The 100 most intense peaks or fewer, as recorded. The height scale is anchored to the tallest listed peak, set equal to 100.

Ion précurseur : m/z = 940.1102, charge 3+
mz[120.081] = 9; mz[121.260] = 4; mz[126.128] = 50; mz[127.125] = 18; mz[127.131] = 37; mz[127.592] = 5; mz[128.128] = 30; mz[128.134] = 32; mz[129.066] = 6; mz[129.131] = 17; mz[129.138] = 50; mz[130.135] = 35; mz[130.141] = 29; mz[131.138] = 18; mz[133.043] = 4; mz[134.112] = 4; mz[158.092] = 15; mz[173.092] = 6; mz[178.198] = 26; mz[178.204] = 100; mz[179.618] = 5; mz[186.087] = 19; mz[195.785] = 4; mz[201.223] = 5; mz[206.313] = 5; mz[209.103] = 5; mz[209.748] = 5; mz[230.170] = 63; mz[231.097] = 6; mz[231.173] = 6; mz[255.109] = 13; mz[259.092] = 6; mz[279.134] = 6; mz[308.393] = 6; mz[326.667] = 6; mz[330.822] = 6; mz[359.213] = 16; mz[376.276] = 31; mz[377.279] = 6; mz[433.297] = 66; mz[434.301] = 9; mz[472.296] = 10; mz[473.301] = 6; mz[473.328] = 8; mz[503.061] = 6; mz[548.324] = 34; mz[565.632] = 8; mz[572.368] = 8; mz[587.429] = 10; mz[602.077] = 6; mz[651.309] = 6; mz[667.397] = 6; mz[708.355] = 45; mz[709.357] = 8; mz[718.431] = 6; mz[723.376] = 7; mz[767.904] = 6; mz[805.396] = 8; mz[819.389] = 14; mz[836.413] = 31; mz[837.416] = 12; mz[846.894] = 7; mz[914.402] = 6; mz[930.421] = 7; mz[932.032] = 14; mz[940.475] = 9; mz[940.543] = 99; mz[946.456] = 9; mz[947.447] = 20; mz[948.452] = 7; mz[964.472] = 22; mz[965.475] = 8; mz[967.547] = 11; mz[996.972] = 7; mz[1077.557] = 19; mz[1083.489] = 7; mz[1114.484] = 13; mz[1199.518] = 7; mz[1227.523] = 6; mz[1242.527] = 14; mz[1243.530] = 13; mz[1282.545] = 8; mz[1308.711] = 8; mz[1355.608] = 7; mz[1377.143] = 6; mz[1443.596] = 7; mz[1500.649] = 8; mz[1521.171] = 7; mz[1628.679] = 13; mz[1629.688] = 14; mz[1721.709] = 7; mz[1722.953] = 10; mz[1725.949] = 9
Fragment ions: y1 at 376.276; y2 at 433.297; y3 at 548.324; y4 at 708.355; y5 at 836.413; y6 at 964.472; y7 at 1077.557; b2 at 186.087; b8 at 805.396; b10 at 1083.489; b15 at 1628.679; y5-NH3 at 819.389; y6-H2O at 946.456; y6-NH3 at 947.447; b3-H2O at 255.109; b7-NH3 at 651.309; b12-NH3 at 1282.545; a2 at 158.092; int TA at 173.092; int AH at 209.103; int EE-CO at 231.097; int EE at 259.092; imm(C(cam)) at 133.043; cleaved tag at 230.170; tag reporter at 126.128; tag reporter at 127.125; tag reporter at 127.131; tag reporter at 128.128; tag reporter at 128.134; tag reporter at 129.131; tag reporter at 129.138; tag reporter at 130.135; tag reporter at 130.141; tag reporter at 131.138; cleaved tag isotope at 231.173; y1 isotope at 377.279; y2 isotope at 434.301; y4 isotope at 709.357; y5 isotope at 837.416; y6-NH3 isotope at 948.452; y6 isotope at 965.475; b15 isotope at 1629.688
First choice: NASNPLAHYDDTAEEILQQC(+57.02)DGK(+229.16) 99%
Modifications: carbamidomethylation on C20 and a TMT 6/10/11-plex tag on K23 | Monoisotopic mass: 2817.3078 Da | Precursor error: +0.3 ppm | Source protein: Cystathionine beta-synthase (Cbs, Q91WT9) | Protein positions: 222-244 | Protein's organism: Mus musculus | Observed mass: 2817.309 Da | Order not fixed by the main ion series: N1-A2, S3-H8, Y9-D10, D11-E15

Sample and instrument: The sample analysed here came from Mus musculus. Sample conditions: run type: fraction series; material: liver; genotype: Hlcs floxed; time: 24 h fasted; tmt mix: eGFP-injected control and iCre-injected Hlcs liver knockout; fraction: 8. Proteins were subjected to digestion with trypsin. The measurements used Orbitrap Fusion Lumos as the mass spectrometer and HCD for fragmentation.